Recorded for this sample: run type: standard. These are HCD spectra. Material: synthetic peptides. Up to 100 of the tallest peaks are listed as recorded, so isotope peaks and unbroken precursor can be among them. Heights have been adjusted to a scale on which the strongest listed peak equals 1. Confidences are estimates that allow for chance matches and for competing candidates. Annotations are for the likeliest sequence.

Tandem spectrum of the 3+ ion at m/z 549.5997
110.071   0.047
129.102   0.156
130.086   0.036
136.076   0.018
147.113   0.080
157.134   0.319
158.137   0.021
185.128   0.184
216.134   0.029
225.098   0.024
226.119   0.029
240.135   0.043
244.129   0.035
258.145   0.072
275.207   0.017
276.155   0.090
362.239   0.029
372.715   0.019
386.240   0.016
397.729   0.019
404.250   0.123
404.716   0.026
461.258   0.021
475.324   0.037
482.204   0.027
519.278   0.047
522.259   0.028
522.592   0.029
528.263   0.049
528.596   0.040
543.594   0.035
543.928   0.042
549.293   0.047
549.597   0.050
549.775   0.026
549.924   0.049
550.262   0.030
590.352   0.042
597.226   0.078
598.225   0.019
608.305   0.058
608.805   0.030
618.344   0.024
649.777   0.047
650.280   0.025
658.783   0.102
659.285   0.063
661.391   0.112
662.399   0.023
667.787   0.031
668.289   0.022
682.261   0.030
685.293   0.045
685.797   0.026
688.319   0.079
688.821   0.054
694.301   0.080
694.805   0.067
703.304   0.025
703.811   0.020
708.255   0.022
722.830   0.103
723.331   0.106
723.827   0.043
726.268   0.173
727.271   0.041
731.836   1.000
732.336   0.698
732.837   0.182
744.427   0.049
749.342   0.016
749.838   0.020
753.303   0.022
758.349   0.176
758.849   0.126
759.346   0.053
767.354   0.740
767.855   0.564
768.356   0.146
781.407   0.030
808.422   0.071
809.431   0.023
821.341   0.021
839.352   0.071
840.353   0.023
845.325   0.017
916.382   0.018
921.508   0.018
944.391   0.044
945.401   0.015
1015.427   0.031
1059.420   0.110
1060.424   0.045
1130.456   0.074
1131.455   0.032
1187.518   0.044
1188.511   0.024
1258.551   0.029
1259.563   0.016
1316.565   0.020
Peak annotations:
147.113  y1
276.155  y2
404.250  y3
519.278  y4
618.344  y5
781.407  y6
608.305  y9++
688.319  y10++
731.836  y11++
767.354  y12++
185.128  b2
129.102  y1-H2O
130.086  y1-NH3
258.145  y2-H2O
386.240  y3-H2O
722.830  y11-H2O++
758.349  y12-H2O++
157.134  a2
543.594  parent-H2O+++
543.928  parent-NH3+++
549.597  parent+++
216.134  internal-DK-CO
244.129  internal-DK
136.076  imm. Y
158.137  a2 isotope
608.805  y9++ isotope
688.821  y10++ isotope
723.331  y11-H2O++ isotope
723.827  y11-H2O++ 2nd isotope
732.336  y11++ isotope
732.837  y11++ 2nd isotope
758.849  y12-H2O++ isotope
759.346  y12-H2O++ 2nd isotope
767.855  y12++ isotope
768.356  y12++ 2nd isotope
Putative peptide: LASC[Carbamidomethyl]YRDYVDKEK
Posterior probability: 99%
Next best: nothing close
Mods: carbamidomethylation on C4
Formula: C71H111N19O24S
Calculated monoisotopic mass: 1645.7770 Da
Explained intensity: 68%
Cleavages seen: 10 of 12
Observed mass: 1645.777 Da